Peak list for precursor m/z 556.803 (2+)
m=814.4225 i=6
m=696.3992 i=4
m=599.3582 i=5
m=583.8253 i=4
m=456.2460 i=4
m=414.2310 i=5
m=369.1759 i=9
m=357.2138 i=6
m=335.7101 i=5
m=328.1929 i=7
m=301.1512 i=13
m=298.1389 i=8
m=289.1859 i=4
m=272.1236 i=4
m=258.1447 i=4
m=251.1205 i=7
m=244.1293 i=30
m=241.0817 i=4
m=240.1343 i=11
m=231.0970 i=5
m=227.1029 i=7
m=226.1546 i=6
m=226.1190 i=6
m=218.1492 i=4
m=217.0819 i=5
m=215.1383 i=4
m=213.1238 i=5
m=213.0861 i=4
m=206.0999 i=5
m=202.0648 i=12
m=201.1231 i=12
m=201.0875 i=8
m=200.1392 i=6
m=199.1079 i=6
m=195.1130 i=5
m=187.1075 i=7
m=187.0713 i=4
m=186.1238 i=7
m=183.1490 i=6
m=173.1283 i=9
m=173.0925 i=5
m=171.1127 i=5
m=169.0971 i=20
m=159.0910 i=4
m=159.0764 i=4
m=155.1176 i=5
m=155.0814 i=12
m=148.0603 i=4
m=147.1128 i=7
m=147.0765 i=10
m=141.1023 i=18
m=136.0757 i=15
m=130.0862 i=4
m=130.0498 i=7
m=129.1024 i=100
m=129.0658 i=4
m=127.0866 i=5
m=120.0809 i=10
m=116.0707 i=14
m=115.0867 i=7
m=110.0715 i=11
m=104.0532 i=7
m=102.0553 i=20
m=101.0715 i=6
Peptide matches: {"GKIDVGEIGPQ": "99%"}
Modified residues: none; Explained intensity: 24%; Cleavages seen: 5 of 10; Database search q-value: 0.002; Stretches of unproven order: G1-K2, I3-D4, V5-I8
Fragment matches:
| m/z | ion |
|---|---|
| 101.0715 | imm. Q |
| 102.0553 | imm. E |
| 129.0658 | y1-H2O |
| 130.0498 | y1-NH3 |
| 147.0765 | y1 |
| 169.0971 | b2-NH3 |
| 186.1238 | b2 |
| 226.1190 | y2-H2O |
| 227.1029 | y2-NH3 |
| 244.1293 | y2 |
| 301.1512 | y3 |
| 414.2310 | b4 |

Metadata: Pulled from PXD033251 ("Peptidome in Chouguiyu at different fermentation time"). The sample derives from Siniperca chuatsi. The sample: material: fermented fish (Chouguiyu); treatment: spontaneous fermentation; time: 8 days fermentation; extract: peptide extract (0.01 M HCl, ethanol deproteinised). Enzyme: none (no digestion step). Instrument: Q Exactive HF; fragmentation: HCD.